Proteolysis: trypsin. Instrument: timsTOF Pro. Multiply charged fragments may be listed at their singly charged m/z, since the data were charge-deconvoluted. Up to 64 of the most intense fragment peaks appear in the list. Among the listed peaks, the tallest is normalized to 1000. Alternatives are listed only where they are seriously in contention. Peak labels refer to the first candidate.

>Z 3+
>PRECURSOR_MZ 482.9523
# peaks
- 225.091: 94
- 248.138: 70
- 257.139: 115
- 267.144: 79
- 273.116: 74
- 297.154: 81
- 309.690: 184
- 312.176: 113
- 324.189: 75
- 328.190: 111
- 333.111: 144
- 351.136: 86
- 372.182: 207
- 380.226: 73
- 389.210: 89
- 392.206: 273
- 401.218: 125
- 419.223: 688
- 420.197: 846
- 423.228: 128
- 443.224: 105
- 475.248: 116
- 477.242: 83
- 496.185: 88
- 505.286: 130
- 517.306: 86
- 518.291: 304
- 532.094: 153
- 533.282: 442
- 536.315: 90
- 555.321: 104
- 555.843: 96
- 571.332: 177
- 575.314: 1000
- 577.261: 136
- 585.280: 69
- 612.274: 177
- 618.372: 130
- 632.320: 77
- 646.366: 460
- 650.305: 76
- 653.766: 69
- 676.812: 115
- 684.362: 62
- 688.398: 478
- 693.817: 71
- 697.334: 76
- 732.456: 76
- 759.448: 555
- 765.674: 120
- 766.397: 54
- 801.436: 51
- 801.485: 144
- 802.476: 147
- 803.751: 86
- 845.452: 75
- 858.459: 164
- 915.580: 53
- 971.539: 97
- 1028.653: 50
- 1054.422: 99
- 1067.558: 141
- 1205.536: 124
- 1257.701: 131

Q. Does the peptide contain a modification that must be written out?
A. The answer is no.

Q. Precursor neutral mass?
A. Multiplying (m/z − 1.00728) by 3 gives a neutral mass of 1445.835 Da.

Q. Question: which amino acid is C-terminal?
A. Lysine, i.e. K.

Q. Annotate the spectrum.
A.
  267.14 b5^2
  273.12 internal-SGAG
  380.23 b7^2
  392.21 a4
  401.22 y5-H2O
  419.22 y5
  420.20 b4
  505.29 a5
  518.29 y6
  533.28 b5
  575.31 y7
  618.37 a6
  646.37 b6
  688.40 y8
  759.45 b7
  801.49 y9

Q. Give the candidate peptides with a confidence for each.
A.
#1 PQGHLLLIGVSGAGK [very high]

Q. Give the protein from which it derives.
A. Cytoplasmic dynein 1 heavy chain 1 (Dync1h1, Q9JHU4), residues 2927 to 2941.

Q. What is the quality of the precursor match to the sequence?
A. Expected m/z 482.9524; deviation -0.3 ppm.